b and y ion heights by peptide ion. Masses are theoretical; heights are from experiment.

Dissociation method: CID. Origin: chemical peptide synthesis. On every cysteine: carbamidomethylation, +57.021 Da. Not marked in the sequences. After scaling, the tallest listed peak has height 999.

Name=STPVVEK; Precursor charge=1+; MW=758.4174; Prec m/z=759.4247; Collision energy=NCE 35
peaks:
276.1554 : 50 = y2
286.1397 : 10 = b3
375.2238 : 190 = y3
385.2082 : 100 = b4
474.2922 : 10 = y4
484.2766 : 110 = b5
571.3450 : 999 = y5
613.3192 : 100 = b6
672.3926 : 10 = y6

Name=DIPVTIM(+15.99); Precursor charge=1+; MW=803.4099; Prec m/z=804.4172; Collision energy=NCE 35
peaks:
279.1373 : 20 = y2
380.1850 : 100 = y3
425.2395 : 20 = b4
526.2871 : 60 = b5
576.3062 : 999 = y5
639.3712 : 160 = b6
689.3902 : 20 = y6

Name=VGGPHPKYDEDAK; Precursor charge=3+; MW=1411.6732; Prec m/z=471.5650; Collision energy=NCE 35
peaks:
157.0972 : 20 = b2
218.1499 : 200 = y2
337.1927 : 20 = b7^2
418.7243 : 20 = b8^2
448.2303 : 70 = b5
462.2195 : 50 = y4
483.2324 : 70 = y8^2
551.7618 : 20 = y9^2
577.2464 : 10 = y5
598.2725 : 999 = b11^2
600.2882 : 80 = y10^2
628.7990 : 430 = y11^2
633.7911 : 20 = b12^2
657.3097 : 849 = y12^2
673.3780 : 10 = b7
740.3098 : 20 = y6
965.4575 : 10 = y8

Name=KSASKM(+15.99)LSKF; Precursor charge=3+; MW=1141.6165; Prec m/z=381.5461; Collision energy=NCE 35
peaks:
166.0863 : 75 = y1
216.1343 : 38 = b2
321.1700 : 94 = y5^2
425.2286 : 38 = b8^2
428.7335 : 38 = y7^2
464.2520 : 113 = y8^2
489.2761 : 207 = b9^2
494.2973 : 75 = y4
502.2984 : 94 = b5
507.7681 : 999 = y9^2
641.3327 : 19 = y5

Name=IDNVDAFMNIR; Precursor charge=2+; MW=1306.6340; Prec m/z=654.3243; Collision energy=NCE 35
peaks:
229.1183 : 30 = b2
288.2030 : 60 = y2
340.6811 : 10 = y5^2
343.1612 : 120 = b3
402.2459 : 160 = y3
442.2296 : 230 = b4
533.2864 : 320 = y4
540.2687 : 160 = y9^2
557.2566 : 240 = b5
597.7822 : 30 = y10^2
628.2937 : 140 = b6
680.3549 : 410 = y5
751.3920 : 280 = y6
775.3621 : 90 = b7
866.4189 : 999 = y7
906.4026 : 70 = b8
965.4873 : 100 = y8
1020.4455 : 30 = b9
1079.5303 : 110 = y9
1133.5295 : 50 = b10
1194.5571 : 40 = y10

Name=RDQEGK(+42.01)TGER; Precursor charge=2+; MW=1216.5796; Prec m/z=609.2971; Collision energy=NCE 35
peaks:
175.1190 : 150 = y1
272.1353 : 490 = b2
304.1616 : 60 = y2
316.6718 : 20 = y5^2
345.1825 : 20 = y6^2
361.1830 : 60 = y3
400.1939 : 130 = b3
429.2092 : 130 = b7^2
457.7200 : 70 = b8^2
462.2307 : 230 = y4
522.2413 : 20 = b9^2
529.2365 : 829 = b4
531.2465 : 100 = y9^2
586.2579 : 270 = b5
632.3362 : 30 = y5
689.3577 : 999 = y6
756.3635 : 519 = b6
818.4003 : 140 = y7
857.4112 : 260 = b7
914.4326 : 130 = b8
946.4589 : 709 = y8
1043.4752 : 859 = b9
1061.4858 : 400 = y9